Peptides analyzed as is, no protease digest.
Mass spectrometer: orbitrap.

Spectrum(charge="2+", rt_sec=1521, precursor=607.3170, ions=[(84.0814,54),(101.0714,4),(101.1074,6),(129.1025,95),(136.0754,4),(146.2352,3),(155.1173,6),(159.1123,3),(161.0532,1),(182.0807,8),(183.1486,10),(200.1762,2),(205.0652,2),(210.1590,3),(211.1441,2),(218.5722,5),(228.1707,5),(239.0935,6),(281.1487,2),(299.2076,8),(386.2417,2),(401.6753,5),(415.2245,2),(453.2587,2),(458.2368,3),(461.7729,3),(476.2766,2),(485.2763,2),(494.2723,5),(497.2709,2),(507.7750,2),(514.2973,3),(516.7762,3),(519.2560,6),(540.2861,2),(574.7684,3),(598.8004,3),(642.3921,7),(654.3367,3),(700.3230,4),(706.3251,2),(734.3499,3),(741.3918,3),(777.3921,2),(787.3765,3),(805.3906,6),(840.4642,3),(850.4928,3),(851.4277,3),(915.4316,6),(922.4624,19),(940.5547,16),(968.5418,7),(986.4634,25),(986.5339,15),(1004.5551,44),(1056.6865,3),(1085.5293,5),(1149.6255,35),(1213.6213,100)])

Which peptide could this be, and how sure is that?
1. KVASQKGM[Oxidation]SVY (confidence 99%)

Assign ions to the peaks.
precursor	1213.62
imm K-NH3	84.08
y9	986.46
y9-CH4SO	922.46
y1	182.08
b3	299.21
b6	642.39
a1	101.11
y8	915.43
y10	1085.53
b2	228.17
imm Y	136.08
imm Q	101.07
precursor-NH3 2+	598.80
b10 2+	516.78
y8-CH4SO	851.43
b9-H2O 2+	458.24
b5	514.30
b2-H2O	210.16
b5-NH3	497.27
b10-H2O 2+	507.78
b2-NH3	211.14
b4	386.24
y2	281.15
a2	200.18

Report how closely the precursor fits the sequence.
Calculation gives m/z 607.3159, hence an error of +1.8 ppm.

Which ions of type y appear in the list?
y1, y2, y8, y9 and y10.

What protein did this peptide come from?
Calponin-3 (CNN3, Q15417), residues 251 to 261.